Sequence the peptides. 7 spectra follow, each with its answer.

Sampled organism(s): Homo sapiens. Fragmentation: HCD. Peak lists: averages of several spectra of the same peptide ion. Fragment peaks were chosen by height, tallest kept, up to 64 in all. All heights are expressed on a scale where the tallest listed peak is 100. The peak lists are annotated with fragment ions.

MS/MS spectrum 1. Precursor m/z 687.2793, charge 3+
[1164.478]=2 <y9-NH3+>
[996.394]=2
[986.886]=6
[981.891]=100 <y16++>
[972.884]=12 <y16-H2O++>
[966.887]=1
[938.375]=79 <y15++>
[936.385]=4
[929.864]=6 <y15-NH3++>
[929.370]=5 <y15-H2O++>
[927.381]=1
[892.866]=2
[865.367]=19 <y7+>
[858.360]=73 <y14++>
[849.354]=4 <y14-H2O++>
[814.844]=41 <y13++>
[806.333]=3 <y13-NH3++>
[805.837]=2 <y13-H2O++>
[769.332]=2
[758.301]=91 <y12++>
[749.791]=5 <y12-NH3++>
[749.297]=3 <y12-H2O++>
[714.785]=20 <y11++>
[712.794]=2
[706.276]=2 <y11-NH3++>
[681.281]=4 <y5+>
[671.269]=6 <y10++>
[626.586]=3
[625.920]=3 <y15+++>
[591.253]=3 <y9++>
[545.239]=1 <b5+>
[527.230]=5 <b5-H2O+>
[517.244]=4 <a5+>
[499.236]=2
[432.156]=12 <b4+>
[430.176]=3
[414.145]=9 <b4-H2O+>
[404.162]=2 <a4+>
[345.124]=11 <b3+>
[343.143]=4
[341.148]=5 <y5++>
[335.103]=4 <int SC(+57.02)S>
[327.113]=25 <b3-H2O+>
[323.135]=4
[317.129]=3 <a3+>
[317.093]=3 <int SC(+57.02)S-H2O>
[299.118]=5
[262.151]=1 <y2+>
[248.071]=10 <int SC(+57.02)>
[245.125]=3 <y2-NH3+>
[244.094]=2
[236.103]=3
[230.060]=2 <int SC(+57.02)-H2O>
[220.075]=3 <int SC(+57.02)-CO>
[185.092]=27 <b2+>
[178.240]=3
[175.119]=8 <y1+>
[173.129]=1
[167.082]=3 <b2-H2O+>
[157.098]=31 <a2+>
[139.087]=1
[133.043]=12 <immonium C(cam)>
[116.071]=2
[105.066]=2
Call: PSC(+57.02)SISSC(+57.02)C(+57.02)RPSC(+57.02)C(+57.02)VSR - secure

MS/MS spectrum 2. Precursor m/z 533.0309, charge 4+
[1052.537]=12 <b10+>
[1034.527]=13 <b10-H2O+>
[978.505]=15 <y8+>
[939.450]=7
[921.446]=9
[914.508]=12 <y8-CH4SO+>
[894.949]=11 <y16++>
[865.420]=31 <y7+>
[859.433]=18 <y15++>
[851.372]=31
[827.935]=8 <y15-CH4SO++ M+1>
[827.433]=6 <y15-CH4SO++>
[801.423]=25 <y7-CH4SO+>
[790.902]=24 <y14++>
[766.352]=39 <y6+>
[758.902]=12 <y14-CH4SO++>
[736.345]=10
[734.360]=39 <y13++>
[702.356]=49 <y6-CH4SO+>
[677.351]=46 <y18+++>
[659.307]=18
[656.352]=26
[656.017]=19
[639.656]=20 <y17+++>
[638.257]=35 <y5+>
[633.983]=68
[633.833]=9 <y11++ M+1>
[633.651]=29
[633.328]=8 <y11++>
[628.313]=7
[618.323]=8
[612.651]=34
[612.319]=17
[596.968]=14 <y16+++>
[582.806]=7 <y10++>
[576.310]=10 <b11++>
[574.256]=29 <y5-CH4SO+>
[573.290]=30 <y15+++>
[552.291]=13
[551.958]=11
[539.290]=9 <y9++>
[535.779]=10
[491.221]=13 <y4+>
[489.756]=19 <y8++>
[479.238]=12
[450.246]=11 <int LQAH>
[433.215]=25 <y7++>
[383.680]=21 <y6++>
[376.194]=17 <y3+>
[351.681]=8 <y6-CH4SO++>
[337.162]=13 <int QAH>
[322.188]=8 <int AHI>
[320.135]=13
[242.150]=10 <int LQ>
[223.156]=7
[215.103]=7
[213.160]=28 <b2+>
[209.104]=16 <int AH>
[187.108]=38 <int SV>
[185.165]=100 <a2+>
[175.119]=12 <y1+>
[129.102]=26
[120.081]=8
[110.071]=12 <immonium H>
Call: VLQAHISDTSVIVKM(+15.99)DNSR - secure

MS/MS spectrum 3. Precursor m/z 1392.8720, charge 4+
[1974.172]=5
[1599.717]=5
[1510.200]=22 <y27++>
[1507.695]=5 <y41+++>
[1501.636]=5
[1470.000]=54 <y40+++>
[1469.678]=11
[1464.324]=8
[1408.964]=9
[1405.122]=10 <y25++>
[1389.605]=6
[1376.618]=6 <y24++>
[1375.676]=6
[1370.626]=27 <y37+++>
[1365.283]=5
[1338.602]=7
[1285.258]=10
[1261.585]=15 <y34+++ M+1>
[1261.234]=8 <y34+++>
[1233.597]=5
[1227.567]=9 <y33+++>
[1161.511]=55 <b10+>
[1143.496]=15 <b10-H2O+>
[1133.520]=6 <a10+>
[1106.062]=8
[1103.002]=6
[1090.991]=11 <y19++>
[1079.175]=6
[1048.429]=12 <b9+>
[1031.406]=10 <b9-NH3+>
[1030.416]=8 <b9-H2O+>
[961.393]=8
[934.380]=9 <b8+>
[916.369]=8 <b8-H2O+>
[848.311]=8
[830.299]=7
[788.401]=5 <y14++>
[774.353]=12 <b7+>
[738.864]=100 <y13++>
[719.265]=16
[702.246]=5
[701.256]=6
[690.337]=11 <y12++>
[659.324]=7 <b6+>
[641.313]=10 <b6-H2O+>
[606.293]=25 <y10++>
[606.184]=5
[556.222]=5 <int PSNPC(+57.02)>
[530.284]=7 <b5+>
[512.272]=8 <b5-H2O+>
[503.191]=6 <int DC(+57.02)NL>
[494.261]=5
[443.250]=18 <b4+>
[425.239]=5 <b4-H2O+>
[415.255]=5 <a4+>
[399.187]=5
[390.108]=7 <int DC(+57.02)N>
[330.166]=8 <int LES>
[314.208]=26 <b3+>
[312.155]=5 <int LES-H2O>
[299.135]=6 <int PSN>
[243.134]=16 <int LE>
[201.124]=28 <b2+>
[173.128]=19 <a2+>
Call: SLLESEDC(+57.02)NLPSNPC(+57.02)ATTNAC(+57.02)SKPIGPC(+57.02)LSNPC(+57.02)TSC(+57.02)VPPAPC(+57.02)TPC(+57.02)APRPR - probable

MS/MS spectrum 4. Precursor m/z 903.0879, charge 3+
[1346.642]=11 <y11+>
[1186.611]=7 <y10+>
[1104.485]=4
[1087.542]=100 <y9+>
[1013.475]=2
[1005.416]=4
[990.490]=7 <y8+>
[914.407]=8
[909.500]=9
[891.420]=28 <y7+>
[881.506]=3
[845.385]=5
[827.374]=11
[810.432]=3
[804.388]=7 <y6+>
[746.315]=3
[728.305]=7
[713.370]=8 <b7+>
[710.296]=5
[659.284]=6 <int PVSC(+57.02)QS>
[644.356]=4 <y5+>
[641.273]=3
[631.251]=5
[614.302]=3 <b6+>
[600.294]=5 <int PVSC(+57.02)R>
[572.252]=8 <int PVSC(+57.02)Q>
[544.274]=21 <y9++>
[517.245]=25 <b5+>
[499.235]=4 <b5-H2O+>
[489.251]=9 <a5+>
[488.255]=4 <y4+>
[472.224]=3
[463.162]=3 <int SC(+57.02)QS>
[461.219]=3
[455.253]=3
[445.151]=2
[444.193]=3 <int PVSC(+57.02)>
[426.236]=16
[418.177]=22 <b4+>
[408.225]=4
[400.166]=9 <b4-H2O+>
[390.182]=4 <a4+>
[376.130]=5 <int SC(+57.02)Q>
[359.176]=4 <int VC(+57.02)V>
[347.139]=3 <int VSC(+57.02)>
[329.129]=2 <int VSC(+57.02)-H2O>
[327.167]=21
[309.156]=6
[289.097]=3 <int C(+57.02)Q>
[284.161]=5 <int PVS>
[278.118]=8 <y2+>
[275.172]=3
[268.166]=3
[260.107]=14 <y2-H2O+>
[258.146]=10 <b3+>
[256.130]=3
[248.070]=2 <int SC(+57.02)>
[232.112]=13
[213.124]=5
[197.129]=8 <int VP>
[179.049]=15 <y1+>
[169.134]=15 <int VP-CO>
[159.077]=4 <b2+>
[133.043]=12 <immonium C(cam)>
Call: SAVC(+57.02)VPVSC(+57.02)QSSVC(+57.02)VPVSC(+57.02)RPIVC(+57.02) - secure

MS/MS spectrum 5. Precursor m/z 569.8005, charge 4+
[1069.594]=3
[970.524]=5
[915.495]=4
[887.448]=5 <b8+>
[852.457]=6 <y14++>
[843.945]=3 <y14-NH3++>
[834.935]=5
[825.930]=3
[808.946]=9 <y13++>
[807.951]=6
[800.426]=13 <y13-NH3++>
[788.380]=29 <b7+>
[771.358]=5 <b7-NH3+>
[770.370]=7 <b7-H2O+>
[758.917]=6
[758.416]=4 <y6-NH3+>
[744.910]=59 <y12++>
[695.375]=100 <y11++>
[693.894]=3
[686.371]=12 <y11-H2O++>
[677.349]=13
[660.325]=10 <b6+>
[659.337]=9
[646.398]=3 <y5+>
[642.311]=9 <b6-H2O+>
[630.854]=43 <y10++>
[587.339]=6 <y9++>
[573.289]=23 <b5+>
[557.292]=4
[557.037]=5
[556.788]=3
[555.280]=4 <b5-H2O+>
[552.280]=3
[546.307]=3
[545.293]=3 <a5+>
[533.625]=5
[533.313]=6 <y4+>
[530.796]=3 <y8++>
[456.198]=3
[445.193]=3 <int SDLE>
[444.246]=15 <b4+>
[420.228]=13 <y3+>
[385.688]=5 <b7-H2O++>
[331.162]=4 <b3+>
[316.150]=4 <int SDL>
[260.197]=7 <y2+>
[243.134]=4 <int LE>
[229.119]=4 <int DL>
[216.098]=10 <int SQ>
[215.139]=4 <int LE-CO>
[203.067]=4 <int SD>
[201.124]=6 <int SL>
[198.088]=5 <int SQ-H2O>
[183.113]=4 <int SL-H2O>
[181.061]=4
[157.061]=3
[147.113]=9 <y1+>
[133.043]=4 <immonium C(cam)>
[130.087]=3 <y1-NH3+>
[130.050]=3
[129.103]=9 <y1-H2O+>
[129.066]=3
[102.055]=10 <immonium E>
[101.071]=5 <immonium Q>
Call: KSDLESQVESLREELIC(+57.02)LK - secure

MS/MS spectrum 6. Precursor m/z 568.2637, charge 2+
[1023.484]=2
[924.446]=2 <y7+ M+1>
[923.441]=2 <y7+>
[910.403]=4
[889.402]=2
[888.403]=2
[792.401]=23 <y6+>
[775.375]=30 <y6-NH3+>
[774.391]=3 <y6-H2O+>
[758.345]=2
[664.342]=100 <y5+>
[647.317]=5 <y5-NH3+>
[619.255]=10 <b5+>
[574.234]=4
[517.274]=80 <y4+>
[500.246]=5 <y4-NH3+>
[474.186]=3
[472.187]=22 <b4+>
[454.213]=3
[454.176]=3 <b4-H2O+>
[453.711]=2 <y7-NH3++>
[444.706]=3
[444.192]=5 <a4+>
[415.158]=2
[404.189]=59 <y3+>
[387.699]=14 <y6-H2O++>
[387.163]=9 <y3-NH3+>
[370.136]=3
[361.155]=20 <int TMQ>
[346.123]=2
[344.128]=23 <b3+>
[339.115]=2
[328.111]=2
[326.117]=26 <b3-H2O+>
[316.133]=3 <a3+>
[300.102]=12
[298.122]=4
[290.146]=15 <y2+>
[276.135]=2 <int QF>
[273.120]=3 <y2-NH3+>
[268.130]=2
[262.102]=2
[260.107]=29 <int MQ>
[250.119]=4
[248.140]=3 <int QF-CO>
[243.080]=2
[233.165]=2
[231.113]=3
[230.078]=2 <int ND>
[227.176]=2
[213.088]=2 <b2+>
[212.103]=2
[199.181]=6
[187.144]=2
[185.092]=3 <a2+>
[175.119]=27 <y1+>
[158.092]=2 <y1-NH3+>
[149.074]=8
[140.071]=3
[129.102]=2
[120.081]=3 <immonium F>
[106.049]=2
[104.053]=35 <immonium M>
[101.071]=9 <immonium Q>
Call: E(-18.01)TMQFLNDR - secure

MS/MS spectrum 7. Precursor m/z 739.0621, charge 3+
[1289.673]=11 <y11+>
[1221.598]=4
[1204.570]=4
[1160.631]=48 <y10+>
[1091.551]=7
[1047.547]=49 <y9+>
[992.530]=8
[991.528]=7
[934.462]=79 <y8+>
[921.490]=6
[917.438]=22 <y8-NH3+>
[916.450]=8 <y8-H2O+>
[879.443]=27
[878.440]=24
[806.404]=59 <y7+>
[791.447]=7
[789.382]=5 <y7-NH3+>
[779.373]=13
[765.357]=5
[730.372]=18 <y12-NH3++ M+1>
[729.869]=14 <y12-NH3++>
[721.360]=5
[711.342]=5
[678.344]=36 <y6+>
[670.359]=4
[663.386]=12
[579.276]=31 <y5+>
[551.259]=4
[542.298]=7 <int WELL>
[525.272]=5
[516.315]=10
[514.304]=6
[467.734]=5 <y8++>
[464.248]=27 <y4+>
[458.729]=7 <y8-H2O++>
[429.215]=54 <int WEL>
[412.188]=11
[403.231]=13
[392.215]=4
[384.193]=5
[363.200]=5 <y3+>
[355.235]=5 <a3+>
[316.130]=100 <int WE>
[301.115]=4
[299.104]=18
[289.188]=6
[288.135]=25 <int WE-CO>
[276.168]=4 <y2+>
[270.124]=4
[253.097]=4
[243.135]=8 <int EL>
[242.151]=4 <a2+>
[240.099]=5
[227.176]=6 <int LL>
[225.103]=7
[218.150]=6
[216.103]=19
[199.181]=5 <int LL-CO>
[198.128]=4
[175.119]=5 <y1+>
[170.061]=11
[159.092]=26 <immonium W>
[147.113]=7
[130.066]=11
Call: (+42.01)-QVLQTKWELLQQVDTSTR - probable